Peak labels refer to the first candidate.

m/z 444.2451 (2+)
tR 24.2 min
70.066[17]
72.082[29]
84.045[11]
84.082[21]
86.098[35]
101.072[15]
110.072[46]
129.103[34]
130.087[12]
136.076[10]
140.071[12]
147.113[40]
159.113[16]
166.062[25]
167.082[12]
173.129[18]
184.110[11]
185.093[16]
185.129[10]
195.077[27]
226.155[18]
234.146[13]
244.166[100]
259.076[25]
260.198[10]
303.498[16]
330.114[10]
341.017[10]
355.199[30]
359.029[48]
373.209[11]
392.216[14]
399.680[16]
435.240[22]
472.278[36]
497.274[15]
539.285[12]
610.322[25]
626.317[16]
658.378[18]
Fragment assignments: 147.113 -> y1; 244.166 -> y2; 373.209 -> y3; 472.278 -> y4; 658.378 -> y6; 129.103 -> y1-H2O; 130.087 -> y1-NH3; 226.155 -> y2-H2O; 355.199 -> y3-H2O; 497.274 -> b5-H2O; 626.317 -> b6-H2O; 101.072 -> a1; 435.240 -> precursor-H2O(2+); 70.066 -> immonium P; 72.082 -> immonium V; 84.045 -> immonium E-H2O; 84.082 -> immonium K-NH3
ID: QTSVVEPK
P(correct): 99%
Other candidates: n/a
Modified residues: none
Molecular formula: C38H66N10O14
Theoretical neutral mass: 886.4760 Da
Bonds covered: 5 of 7
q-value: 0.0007
From protein: Blanks (blanks, Q9VRL8)
Organism: Drosophila melanogaster
Order not shown by the fragments: Q1-T2, S3-V4

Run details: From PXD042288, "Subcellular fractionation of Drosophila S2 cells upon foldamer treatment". Material from Drosophila melanogaster was analysed. Recorded for this sample: material: cultured cells; medium: Schneider's Drosophila medium; time: 48 h. Cleaved with trypsin. The measurements used Q Exactive HF as the mass spectrometer and HCD for fragmentation.